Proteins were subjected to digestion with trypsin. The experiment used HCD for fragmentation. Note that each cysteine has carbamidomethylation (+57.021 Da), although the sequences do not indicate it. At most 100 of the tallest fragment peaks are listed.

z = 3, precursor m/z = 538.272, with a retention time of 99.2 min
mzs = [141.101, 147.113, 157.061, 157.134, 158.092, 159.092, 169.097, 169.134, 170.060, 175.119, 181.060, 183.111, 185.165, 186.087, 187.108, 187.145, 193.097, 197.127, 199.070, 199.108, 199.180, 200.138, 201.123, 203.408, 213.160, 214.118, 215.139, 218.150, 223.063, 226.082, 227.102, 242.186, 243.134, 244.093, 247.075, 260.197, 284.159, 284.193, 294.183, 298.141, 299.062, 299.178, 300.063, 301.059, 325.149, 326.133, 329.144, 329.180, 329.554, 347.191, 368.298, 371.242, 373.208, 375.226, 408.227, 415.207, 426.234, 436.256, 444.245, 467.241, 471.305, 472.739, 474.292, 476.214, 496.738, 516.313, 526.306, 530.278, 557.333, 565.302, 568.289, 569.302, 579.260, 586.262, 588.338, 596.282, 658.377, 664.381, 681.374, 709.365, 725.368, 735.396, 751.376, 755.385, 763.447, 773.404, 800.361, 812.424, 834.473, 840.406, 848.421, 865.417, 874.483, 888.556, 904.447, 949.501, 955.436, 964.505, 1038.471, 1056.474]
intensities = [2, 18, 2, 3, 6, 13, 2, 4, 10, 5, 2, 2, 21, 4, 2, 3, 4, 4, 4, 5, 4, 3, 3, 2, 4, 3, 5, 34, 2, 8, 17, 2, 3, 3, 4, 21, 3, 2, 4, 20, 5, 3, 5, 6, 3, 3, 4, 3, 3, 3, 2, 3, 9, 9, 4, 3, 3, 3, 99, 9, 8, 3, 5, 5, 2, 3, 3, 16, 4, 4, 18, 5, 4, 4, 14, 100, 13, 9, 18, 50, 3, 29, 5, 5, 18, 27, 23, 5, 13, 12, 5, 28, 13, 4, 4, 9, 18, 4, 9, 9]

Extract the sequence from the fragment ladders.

Charge 3+ and m/z 538.272 put the neutral mass of the precursor at 1611.794 Da.

Series: y; read from: C-terminus; start: water plus a proton (19.018):
y1 147.113: +128.095 = K
y2 218.150: +71.037 = A
y3 347.191: +129.041 = E
y4 444.245: +97.054 = P
y5 557.333: +113.088 = L/I
y6 658.377: +101.044 = T
y7 773.404: +115.027 = D
y8 904.447: +131.043 = M
Final y -> MH+: 708.35 = a gap, not read here

b ions in order from the N-terminus, measured from a proton (1.007):
b(n) 467.241: +466.234 = a gap, not read here
b(n) 596.282: +129.041 = E
b(n) 709.365: +113.083 = L/I
b(n) 840.406: +131.041 = M
b(n) 955.436: +115.030 = D
b(n) 1056.474: +101.038 = T

That gives (466.234 Da)ELMDTLPEAK; these steps do not settle the rest. L stands for leucine or isoleucine, which have the same mass.

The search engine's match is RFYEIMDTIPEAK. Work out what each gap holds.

466.234 Da is RFY, whose residues add up to 466.233.
Total: 1611.797 Da calculated, 1611.794 Da from the precursor.

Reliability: very strong
Annotated peaks: 596.282 b4+, 444.245 y4+, 709.365 b5+, 218.150 y2+, 773.404 y7+, 298.141 internal PEA, 147.113 y1+, 955.436 b7+, 681.374 a5+, 568.289 a4+, 227.102 internal PE, 658.377 y6+, 840.406 b6+, 1056.474 b8+, 467.241 b3+, 1038.471 b8-H2O+, 215.139 internal TI, 755.385 y7-H2O+, 199.108 internal PE-CO, 247.075 internal MD, 197.127 internal TI-H2O, 557.333 y5+, 579.260 b4-NH3+, 904.447 y8+, 426.234 y4-H2O+, 347.191 y3+, 243.134 internal EI, 187.145 internal TI-CO, 329.180 y3-H2O+, 200.138 y2-H2O+, 201.123 y2-NH3+